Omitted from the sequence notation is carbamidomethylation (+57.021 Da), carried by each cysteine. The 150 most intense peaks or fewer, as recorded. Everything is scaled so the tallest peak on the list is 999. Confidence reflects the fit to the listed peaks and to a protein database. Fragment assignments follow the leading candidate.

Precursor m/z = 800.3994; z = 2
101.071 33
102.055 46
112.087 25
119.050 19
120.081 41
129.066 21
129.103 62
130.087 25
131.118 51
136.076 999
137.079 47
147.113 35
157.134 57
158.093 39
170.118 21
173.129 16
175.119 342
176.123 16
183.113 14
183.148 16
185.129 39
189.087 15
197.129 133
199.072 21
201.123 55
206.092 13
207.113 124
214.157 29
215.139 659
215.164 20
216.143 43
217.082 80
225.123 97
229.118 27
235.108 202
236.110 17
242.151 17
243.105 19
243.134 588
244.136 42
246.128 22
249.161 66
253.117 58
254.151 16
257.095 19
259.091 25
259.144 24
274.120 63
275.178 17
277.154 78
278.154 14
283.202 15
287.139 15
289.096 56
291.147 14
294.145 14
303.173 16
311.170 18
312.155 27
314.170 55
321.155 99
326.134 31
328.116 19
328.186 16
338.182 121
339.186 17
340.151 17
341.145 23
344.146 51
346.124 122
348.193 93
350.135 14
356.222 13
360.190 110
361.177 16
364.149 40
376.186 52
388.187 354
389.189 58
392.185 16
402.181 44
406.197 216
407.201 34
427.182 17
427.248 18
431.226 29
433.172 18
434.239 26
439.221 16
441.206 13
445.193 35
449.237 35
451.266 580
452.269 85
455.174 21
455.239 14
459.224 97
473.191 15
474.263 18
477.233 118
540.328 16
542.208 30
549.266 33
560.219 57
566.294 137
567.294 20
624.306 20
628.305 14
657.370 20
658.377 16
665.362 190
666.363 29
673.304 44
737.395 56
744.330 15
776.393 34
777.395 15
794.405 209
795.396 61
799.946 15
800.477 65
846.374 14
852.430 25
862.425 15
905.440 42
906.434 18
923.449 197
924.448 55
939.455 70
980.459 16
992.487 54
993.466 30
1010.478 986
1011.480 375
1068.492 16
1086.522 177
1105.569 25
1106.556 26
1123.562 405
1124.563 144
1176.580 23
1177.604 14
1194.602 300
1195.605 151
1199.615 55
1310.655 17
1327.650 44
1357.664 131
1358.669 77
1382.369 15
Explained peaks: 175.119 -> y1, 338.182 -> y2, 451.266 -> y3, 566.294 -> y4, 665.362 -> y5, 794.405 -> y6, 923.449 -> y7, 1010.478 -> y8, 1123.562 -> y9, 1194.602 -> y10, 1357.664 -> y11, 243.134 -> b2, 406.197 -> b3, 477.233 -> b4, 158.093 -> y1-NH3, 321.155 -> y2-NH3, 434.239 -> y3-NH3, 549.266 -> y4-NH3, 776.393 -> y6-H2O, 905.440 -> y7-H2O, 1176.580 -> y10-H2O, 225.123 -> b2-H2O, 388.187 -> b3-H2O, 459.224 -> b4-H2O, 102.055 -> a1, 215.139 -> a2, 449.237 -> a4, 157.134 -> int. AI-CO, 173.129 -> int. IS-CO, 183.113 -> int. IS-H2O, 185.129 -> int. AI, 189.087 -> int. SE-CO, 199.072 -> int. SE-H2O, 201.123 -> int. IS, 207.113 -> int. YA-CO, 217.082 -> int. SE, 229.118 -> int. EV, 235.108 -> int. YA, 249.161 -> int. LY-CO, 259.091 -> int. EE, 277.154 -> int. LY, 326.134 -> int. EVD-H2O, 328.116 -> int. SEE-H2O, 328.186 -> int. VDL, 344.146 -> int. EVD, 346.124 -> int. SEE, 348.193 -> int. LYA, 392.185 -> int. DLY, 445.193 -> int. SEEV, 473.191 -> int. EEVD, 112.087 -> imm R-NH3, 136.076 -> imm Y, 137.079 -> imm Y M+1, 176.123 -> y1 M+1, 216.143 -> a2 M+1, 236.110 -> int. YA M+1, 244.136 -> b2 M+1, 339.186 -> y2 M+1, 389.189 -> b3-H2O M+1, 407.201 -> b3 M+1, 452.269 -> y3 M+1, 567.294 -> y4 M+1, 666.363 -> y5 M+1, 777.395 -> y6-H2O M+1, 924.448 -> y7 M+1, 1011.480 -> y8 M+1, 1124.563 -> y9 M+1, 1195.605 -> y10 M+1, 1358.669 -> y11 M+1
Rank 1: ELYAISEEVDLYR
Reliability: 0.99
Elemental formula: C72H110N16O25; Monoisotopic mass: 1598.7828 Da; Matched intensity: 79%; Cleavages seen: 11 of 12; Observed mass: 1598.784 Da; Order taken from the database: E1-L2

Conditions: Recorded for this sample: run type: standard. Note that fragmentation was by HCD. Material: synthetic peptides.